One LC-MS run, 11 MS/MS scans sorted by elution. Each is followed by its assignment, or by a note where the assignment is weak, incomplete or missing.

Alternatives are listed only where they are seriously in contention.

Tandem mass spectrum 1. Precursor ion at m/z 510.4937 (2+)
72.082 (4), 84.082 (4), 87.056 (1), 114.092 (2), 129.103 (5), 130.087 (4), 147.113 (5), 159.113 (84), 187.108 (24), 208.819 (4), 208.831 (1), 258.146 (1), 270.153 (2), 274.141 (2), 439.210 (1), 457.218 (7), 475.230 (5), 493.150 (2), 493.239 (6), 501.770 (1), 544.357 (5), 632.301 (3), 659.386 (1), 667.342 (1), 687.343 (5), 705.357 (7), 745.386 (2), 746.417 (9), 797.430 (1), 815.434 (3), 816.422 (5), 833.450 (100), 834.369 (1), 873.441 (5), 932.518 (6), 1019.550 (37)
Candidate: unassigned
Some peaks fit a peptide that may have been co-isolated: SVSSDRIQK (2+, m/z 510.28): y1 147.113, b2 187.108, b3 274.141, y4 544.357, b6 632.301, y5 659.386, b7 745.386, y6 746.417, y7 833.450, b8 873.441, y8 932.518

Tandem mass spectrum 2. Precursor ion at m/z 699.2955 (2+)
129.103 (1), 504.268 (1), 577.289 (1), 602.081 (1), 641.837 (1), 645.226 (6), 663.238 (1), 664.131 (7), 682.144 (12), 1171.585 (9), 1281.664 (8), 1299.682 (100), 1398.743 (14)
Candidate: no peptide assigned

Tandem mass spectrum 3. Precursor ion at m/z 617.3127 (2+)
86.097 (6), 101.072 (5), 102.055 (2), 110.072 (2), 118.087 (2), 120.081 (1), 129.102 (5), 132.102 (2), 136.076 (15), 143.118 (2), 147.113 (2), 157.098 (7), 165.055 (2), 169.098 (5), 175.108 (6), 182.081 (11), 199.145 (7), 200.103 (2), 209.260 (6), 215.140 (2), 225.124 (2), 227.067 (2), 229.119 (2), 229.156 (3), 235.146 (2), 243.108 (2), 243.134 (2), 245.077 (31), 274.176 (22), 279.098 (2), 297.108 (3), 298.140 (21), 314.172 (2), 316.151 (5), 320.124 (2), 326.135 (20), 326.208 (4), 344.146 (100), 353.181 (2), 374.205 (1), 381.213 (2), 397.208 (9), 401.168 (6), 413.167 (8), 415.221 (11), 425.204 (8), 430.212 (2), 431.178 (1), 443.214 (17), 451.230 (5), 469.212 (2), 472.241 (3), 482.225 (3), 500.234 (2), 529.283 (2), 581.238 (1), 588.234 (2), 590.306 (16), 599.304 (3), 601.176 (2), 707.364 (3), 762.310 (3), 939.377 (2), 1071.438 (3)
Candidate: no reliable match

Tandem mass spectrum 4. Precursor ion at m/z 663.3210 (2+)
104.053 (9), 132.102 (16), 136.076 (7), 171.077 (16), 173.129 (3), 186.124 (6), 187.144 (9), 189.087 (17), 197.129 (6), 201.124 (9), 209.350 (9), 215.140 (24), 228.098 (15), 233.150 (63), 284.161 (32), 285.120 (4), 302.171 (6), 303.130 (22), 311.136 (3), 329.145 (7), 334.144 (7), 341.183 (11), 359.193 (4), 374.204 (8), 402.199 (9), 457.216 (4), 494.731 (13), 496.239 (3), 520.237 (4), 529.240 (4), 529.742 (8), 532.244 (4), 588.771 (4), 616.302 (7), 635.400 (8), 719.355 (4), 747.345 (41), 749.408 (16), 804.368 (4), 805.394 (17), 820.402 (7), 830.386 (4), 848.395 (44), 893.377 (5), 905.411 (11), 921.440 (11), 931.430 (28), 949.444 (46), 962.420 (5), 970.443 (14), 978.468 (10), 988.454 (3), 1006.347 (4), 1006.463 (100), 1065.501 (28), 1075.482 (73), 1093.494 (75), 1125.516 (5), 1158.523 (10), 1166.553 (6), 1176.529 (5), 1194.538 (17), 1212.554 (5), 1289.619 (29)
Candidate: LSDRSGMTTGSTL, probability 99%
Calculated monoisotopic mass: 1324.6293 Da | Precursor mass error: -1.4 ppm | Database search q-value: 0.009 | Order not shown by the fragments: D3-G6
Peak labels:
  1006.463 b10
  1093.494 b11
  1075.482 b11-H2O
  233.150 y2
  949.444 b9
  848.395 b8
  747.345 b7
  931.430 b9-H2O
  1065.501 a11
  215.140 y2-H2O
  1194.538 b12
  189.087 int(ST)
  132.102 y1
  171.077 int(ST-H2O)
  494.731 b10-H2O++
  921.440 a9
  978.468 a10
  201.124 b2
  104.053 imm M
  820.402 a8
  616.302 b6
  334.144 int(MTT)
  302.171 y3-H2O
  1166.553 a12
  1176.529 b12-H2O
  1212.554 y12
  1125.516 y11
  830.386 b8-H2O
  588.771 b12-H2O++
  359.193 y4-H2O
  719.355 a7
  173.129 a2
  988.454 b10-H2O

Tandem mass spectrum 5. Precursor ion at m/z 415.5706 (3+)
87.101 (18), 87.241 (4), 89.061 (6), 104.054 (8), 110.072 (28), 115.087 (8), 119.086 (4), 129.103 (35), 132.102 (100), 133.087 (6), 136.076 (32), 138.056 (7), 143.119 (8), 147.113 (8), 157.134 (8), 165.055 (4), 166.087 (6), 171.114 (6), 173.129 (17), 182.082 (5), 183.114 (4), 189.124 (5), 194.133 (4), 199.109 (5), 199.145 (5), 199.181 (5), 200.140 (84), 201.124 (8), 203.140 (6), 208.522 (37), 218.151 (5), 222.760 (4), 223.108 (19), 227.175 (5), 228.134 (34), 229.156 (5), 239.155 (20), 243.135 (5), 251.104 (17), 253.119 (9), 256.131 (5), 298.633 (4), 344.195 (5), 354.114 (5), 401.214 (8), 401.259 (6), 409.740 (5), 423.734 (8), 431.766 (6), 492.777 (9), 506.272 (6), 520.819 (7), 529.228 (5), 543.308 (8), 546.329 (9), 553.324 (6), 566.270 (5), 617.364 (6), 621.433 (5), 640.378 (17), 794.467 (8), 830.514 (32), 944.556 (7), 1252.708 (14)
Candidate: no reliable match

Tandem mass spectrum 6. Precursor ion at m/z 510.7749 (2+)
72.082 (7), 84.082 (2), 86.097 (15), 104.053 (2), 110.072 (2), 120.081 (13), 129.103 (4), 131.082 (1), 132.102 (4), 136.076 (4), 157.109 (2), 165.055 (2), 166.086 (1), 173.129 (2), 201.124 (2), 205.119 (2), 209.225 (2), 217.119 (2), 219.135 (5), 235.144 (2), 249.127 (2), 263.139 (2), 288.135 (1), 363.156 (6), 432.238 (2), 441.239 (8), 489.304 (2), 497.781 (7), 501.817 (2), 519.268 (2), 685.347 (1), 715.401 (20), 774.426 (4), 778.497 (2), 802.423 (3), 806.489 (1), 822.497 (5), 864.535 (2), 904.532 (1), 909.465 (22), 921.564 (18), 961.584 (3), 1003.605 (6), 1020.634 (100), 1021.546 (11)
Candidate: no confident match

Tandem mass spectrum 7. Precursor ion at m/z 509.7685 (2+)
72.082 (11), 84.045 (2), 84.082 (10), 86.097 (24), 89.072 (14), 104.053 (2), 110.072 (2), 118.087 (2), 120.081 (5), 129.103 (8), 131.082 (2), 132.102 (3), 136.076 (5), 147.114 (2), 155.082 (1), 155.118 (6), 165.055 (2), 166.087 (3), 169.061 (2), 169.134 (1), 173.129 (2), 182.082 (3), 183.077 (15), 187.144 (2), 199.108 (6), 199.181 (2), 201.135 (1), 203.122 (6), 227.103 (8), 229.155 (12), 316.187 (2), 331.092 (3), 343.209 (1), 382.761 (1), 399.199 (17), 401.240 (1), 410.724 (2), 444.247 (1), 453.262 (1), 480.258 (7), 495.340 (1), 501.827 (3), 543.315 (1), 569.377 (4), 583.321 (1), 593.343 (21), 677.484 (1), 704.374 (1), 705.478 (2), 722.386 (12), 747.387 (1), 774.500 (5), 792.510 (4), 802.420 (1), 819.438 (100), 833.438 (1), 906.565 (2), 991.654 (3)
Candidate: AQPEISRAF, probability 95%
Calculated monoisotopic mass: 1017.5243 Da | Precursor mass error: -1.9 ppm | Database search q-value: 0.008 | Order not shown by the fragments: A1-Q2, S6-A8
Peak labels:
  819.438 y7
  86.097 imm L/I
  593.343 y5
  183.077 b2-NH3
  722.386 y6
  227.103 int(PE)
  480.258 y4
  199.108 int(PE-CO)
  120.081 imm F
  166.087 y1
  84.045 imm E-H2O
  583.321 int(PEISR)
  802.420 y7-NH3
  704.374 y6-H2O

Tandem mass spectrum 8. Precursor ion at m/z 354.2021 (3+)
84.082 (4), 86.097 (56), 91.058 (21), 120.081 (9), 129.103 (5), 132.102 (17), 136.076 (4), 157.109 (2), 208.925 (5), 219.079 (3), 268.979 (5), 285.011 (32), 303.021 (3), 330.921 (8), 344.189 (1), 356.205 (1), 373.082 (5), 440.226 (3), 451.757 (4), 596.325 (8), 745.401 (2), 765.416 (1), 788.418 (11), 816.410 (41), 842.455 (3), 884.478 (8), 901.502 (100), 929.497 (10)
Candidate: RPADRYGLL, probability 90%
Calculated monoisotopic mass: 1059.5825 Da | Precursor mass error: +1.8 ppm | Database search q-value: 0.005 | Order not shown by the fragments: R1-D4, Y6-G7
Peak labels:
  901.502 a8
  86.097 imm L/I
  816.410 b7
  132.102 y1
  788.418 a7
  929.497 b8
  596.325 b5
  136.076 imm Y
  440.226 b4

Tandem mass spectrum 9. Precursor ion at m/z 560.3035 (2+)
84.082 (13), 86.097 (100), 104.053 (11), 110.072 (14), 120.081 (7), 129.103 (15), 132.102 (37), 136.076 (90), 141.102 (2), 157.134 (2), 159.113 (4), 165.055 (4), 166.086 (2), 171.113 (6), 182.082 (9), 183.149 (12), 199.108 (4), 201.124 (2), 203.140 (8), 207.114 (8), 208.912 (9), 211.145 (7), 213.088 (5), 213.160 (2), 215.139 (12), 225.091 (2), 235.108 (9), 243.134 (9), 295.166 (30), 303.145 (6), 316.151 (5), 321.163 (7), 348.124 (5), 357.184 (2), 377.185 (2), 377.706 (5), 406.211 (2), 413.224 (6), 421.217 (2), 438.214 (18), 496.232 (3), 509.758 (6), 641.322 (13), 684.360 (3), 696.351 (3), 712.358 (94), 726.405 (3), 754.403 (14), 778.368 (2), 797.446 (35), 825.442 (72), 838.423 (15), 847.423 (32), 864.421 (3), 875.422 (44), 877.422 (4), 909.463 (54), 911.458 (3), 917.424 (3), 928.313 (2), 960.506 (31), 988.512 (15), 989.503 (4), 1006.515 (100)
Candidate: LPANRAMAYL, probability 95%
Calculated monoisotopic mass: 1118.5906 Da | Precursor mass error: +1.6 ppm | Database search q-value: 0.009 | Order not shown by the fragments: N4-M7
Peak labels:
  86.097 imm L/I
  1006.515 y9
  136.076 imm Y
  825.442 b8
  909.463 y8
  132.102 y1
  797.446 a8
  960.506 a9
  295.166 y2
  838.423 y7
  988.512 b9
  754.403 b7
  641.322 int(PANRAM)
  183.149 a2
  104.053 imm M
  235.108 int(AY)
  207.114 int(AY-CO)
  211.145 b2
  413.224 b8++
  377.706 b7++
  726.405 a7

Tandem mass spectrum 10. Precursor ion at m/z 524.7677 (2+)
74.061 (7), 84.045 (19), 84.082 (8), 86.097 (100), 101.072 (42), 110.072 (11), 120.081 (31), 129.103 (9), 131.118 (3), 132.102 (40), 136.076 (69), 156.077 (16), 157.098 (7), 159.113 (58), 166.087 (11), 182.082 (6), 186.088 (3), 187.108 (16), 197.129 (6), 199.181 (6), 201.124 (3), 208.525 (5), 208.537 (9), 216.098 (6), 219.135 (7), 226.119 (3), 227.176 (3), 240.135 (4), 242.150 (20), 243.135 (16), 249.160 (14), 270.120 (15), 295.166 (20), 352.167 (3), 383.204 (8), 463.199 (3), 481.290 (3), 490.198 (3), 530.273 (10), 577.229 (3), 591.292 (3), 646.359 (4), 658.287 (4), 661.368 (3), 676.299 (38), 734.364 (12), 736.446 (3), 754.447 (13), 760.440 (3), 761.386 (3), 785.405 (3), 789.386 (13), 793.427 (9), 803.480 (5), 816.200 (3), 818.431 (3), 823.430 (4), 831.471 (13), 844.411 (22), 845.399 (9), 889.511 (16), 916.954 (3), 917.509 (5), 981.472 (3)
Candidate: KMDDSVLQL, probability 85% / anything else, probability 15%
Calculated monoisotopic mass: 1047.5270 Da | Precursor mass error: -5.9 ppm | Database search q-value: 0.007 | Order not shown by the fragments: K1-D4
Peak labels:
  86.097 imm L/I
  101.072 imm Q
  132.102 y1
  676.299 b6
  242.150 y2-H2O
  84.045 imm Q-NH3
  243.135 y2-NH3
  789.386 b7
  84.082 imm K-NH3
  658.287 b6-H2O
  761.386 a7
  577.229 b5
  490.198 b4

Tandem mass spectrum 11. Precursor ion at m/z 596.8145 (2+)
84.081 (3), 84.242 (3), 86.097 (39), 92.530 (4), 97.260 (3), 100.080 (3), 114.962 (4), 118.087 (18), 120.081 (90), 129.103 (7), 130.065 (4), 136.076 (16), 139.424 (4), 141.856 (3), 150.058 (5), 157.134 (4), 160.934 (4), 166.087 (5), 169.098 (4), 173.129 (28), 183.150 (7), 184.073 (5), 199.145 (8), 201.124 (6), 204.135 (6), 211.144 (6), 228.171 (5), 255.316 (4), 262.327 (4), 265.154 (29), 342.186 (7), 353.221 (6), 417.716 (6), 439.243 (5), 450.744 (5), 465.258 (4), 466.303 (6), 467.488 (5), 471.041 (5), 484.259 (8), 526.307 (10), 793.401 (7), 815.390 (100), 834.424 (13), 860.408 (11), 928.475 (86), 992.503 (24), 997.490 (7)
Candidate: SILDRDDIFV, probability 80% / anything else, probability 20%
Peak labels:
  815.390 b7
  120.081 imm F
  928.475 b8
  86.097 imm L/I
  265.154 y2
  173.129 a2
  992.503 y8
  118.087 y1
  201.124 b2

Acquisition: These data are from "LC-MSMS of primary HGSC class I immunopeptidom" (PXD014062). Species: Homo sapiens. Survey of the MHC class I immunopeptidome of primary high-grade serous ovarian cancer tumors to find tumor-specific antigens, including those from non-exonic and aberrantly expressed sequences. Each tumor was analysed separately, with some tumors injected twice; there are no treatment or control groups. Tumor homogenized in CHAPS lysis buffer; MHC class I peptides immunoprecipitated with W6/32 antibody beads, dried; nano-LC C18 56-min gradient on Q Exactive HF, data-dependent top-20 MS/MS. Sample conditions: material: ovarian tumor tissue; clinical group: high-grade serous ovarian carcinoma; extract: MHC class I immunoprecipitated peptides (W6/32). Was there a digestion step? No, the peptides were measured without protease treatment. Mass spectrometer used: Q Exactive HF.